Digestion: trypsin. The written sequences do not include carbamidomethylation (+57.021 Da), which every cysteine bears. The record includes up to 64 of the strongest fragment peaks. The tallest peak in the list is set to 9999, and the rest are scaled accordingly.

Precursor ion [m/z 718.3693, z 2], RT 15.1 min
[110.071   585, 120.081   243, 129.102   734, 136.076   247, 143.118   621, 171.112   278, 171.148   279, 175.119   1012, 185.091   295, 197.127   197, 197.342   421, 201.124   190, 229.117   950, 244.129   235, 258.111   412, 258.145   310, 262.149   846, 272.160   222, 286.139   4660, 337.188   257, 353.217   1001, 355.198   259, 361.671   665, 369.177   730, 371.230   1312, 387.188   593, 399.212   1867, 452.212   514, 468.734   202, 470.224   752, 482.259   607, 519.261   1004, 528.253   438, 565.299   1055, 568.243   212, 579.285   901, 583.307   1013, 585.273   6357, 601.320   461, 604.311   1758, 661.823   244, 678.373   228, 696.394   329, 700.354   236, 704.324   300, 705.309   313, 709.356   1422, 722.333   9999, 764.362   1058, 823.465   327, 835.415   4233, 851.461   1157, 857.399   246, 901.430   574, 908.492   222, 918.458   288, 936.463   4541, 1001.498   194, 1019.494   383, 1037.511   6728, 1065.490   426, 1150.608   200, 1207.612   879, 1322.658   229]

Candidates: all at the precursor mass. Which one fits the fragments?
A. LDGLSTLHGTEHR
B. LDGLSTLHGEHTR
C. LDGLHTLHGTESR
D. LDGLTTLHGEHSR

Candidate D. Matched b and y ions stand at 10 for A, 10 for B, 11 for C and 22 for D.

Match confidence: 99%
Peaks accounted for: 722.333 y6, 1037.511 b10, 585.273 y5, 286.139 b3, 936.463 y8, 835.415 y7, 399.212 y3, 604.311 y11^2, 709.356 precursor-H2O^2, 851.461 b8, 583.307 b6-H2O, 175.119 y1, 519.261 b10^2, 229.117 b2, 1207.612 y11, 262.149 y2, 361.671 y6^2, 143.118 internal-GL-CO, 482.259 b5-H2O, 387.188 internal-DGLT, 110.071 imm H, 601.320 b6, 528.253 y4, 1019.494 y9-H2O, 696.394 b7-H2O, 823.465 a8, 705.309 y6-NH3, 258.145 a3, 704.324 y6-H2O, 918.458 y8-H2O, 171.112 internal-GL, 661.823 y12^2, 1322.658 y12, 272.160 internal-GLT, 908.492 b9, 568.243 y5-NH3, 468.734 y8^2, 1150.608 y10, 201.124 a2